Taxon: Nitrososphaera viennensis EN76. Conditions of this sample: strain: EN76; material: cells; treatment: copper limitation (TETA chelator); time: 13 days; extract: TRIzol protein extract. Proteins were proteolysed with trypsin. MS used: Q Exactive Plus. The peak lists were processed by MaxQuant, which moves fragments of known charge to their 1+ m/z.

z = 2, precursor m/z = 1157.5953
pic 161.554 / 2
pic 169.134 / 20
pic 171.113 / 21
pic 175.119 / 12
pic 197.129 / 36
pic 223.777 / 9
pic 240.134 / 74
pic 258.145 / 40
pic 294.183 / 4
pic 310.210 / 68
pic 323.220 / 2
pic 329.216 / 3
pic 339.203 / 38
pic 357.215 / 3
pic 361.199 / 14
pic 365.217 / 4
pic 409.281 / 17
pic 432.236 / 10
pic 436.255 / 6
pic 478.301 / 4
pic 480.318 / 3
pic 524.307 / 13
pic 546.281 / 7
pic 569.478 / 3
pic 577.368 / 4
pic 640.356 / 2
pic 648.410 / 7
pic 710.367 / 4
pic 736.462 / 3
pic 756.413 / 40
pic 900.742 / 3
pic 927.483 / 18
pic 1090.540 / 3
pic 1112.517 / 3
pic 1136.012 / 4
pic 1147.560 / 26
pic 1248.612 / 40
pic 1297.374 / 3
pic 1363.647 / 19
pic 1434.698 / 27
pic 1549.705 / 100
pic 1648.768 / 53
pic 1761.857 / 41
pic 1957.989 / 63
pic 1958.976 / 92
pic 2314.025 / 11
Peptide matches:
  AVSVPVLVDADTGYGNPLNAWR	confident, 99%
Molecular formula: C104H160N28O32
Theoretical neutral mass: 2313.1753 Da
Intensity explained: 84%
Bond coverage: 17 of 21
Precursor neutral mass: 2313.176 Da
Explained peaks: 1549.71 (y14) | 240.13 (b3-18) | 310.21 (int(PVL)) | 1957.99 (y18) | 1648.77 (y15) | 1761.86 (y16) | 258.15 (b3) | 1248.61 (y11) | 756.41 (y6) | 339.20 (b4-18) | 197.13 (int(VP)) | 1434.70 (y13) | 1147.56 (y10) | 171.11 (b2) | 169.13 (int(VP-28)) | 1363.65 (y12) | 927.48 (y8) | 409.28 (int(VPVL)) | 361.20 (y2) | 524.31 (int(PVLVD)) | 175.12 (y1) | 432.24 (y3) | 648.41 (b7-18) | 546.28 (y4) | 436.26 (b5-18) | 329.22 (a4) | 357.22 (b4) | 1090.54 (y9)